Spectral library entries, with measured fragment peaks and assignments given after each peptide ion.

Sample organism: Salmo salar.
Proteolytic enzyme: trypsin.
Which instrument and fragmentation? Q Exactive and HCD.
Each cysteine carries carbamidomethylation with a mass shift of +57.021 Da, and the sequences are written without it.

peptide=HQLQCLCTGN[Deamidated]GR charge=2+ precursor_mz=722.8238
```text
  mass: 232.141, rel: 100, assignment: y2
  mass: 110.072, rel: 99, assignment: H immonium
  mass: 266.124, rel: 56, assignment: b2
  mass: 249.098, rel: 48, assignment: b2-NH3
  mass: 1179.521, rel: 45, assignment: y10
  mass: 155.093, rel: 45
  mass: 175.119, rel: 27, assignment: y1
  mass: 361.198, rel: 25, assignment: b3-H2O
  mass: 248.115, rel: 14, assignment: b2-H2O
  mass: 1066.437, rel: 14, assignment: y9
  mass: 1307.592, rel: 14, assignment: y11
  mass: 705.292, rel: 13
  mass: 665.268, rel: 13, assignment: y6
  mass: 938.380, rel: 12, assignment: y8
  mass: 645.289, rel: 11, assignment: y11-H2O^2
  mass: 344.173, rel: 9
  mass: 379.210, rel: 8, assignment: b3
  mass: 507.269, rel: 8, assignment: b4
  mass: 404.190, rel: 8, assignment: y4
  mass: 778.351, rel: 7, assignment: y7
  mass: 158.092, rel: 7, assignment: y1-NH3
  mass: 1213.510, rel: 7, assignment: b10
  mass: 138.066, rel: 7
  mass: 1049.417, rel: 6, assignment: y9-NH3
  mass: 221.103, rel: 6
  mass: 704.410, rel: 6
  mass: 550.758, rel: 6
  mass: 714.313, rel: 6, assignment: prec-NH3^2
  mass: 129.103, rel: 6
  mass: 855.469, rel: 6
  mass: 705.808, rel: 6
  mass: 505.235, rel: 6, assignment: y5
  mass: 347.168, rel: 6, assignment: y3
  mass: 329.157, rel: 5, assignment: y3-H2O
  mass: 219.150, rel: 5
  mass: 616.337, rel: 5
  mass: 459.258, rel: 5
  mass: 214.156, rel: 5
  mass: 215.115, rel: 5, assignment: y2-NH3
  mass: 494.661, rel: 4
  mass: 343.188, rel: 4
  mass: 244.165, rel: 4
  mass: 225.124, rel: 4
  mass: 101.071, rel: 4, assignment: Q immonium
  mass: 374.214, rel: 4
  mass: 224.140, rel: 4
  mass: 173.093, rel: 4
  mass: 130.087, rel: 4
  mass: 1089.300, rel: 4
  mass: 395.035, rel: 4
  mass: 370.209, rel: 3, assignment: int QLQ
  mass: 581.769, rel: 3
  mass: 779.337, rel: 3
  mass: 1317.864, rel: 3
  mass: 182.092, rel: 3
  mass: 305.503, rel: 3
  mass: 123.510, rel: 3
  mass: 276.975, rel: 3
```
P(correct): 99%